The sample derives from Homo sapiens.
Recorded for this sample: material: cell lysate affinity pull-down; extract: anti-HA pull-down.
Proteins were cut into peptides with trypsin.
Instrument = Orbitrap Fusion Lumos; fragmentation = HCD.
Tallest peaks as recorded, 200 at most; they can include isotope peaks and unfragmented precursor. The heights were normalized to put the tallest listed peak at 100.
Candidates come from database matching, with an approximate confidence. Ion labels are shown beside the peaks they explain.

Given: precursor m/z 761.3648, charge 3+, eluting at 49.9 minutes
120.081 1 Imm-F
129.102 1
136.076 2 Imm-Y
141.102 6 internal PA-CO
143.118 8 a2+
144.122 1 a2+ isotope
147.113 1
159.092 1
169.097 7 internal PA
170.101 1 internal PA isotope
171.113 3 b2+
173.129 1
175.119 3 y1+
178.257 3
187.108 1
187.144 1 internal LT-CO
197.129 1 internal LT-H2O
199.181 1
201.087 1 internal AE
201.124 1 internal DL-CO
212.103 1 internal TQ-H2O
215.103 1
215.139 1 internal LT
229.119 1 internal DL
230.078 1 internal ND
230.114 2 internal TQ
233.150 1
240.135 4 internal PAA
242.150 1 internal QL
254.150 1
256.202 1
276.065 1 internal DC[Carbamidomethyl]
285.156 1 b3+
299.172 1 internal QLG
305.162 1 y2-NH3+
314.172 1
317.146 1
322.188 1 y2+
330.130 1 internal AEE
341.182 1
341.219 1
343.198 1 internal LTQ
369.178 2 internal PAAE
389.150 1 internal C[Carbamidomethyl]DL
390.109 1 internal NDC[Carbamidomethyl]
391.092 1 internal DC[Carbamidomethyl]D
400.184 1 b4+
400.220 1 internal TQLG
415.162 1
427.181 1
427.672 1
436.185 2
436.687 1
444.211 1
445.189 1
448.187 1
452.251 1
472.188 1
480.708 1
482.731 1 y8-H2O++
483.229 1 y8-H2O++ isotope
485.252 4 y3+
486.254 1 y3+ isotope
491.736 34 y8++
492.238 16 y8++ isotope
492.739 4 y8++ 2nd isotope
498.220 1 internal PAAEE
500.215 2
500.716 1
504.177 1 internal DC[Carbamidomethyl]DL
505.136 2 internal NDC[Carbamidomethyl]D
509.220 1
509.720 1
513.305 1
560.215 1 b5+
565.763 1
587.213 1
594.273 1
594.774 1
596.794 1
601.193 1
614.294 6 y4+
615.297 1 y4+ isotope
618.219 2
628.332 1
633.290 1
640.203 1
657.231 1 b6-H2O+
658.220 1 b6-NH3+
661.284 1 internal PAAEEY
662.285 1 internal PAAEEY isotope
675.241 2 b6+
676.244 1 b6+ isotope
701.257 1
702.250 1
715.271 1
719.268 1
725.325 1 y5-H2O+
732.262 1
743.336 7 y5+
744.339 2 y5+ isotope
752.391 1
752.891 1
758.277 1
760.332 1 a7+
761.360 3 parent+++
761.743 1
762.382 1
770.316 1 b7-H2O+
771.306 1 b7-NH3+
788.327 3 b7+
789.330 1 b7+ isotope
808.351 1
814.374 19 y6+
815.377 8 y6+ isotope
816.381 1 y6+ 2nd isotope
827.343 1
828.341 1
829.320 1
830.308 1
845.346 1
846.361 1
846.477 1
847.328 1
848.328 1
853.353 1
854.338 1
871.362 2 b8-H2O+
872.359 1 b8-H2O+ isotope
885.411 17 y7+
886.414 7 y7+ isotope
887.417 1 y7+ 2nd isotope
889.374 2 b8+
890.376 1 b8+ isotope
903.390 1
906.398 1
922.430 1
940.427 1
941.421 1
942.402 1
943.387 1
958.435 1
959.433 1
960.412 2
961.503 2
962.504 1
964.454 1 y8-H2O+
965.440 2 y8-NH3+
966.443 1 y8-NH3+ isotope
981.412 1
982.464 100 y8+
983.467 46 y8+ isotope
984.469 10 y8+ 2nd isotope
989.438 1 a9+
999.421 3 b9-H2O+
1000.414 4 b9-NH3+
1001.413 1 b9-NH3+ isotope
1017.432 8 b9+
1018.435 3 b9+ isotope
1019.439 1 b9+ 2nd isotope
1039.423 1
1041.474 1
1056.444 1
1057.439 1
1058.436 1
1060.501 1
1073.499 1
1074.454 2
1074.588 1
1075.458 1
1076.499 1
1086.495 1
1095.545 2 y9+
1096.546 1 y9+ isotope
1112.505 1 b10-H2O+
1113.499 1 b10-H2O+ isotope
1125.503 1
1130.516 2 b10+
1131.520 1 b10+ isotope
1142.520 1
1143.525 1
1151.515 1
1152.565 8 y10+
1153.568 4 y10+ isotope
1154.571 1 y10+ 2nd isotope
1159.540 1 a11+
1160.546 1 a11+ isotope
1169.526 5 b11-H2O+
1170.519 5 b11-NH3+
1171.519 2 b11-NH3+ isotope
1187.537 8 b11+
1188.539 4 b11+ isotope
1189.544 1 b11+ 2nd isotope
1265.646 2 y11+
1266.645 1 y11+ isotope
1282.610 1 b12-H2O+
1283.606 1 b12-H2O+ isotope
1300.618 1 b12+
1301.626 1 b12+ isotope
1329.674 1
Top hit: GINDC[Carbamidomethyl]DLTQLGIPAAEEYFR
ID confidence: 99%
Cleavages seen: 18 of 19; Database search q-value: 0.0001; From protein: Acyl-CoA dehydrogenase family member 10 (ACAD10, Q6JQN1); Protein positions: 514-533; Neutral mass: 2281.073 Da; Order not fixed by the main ion series: G1-I2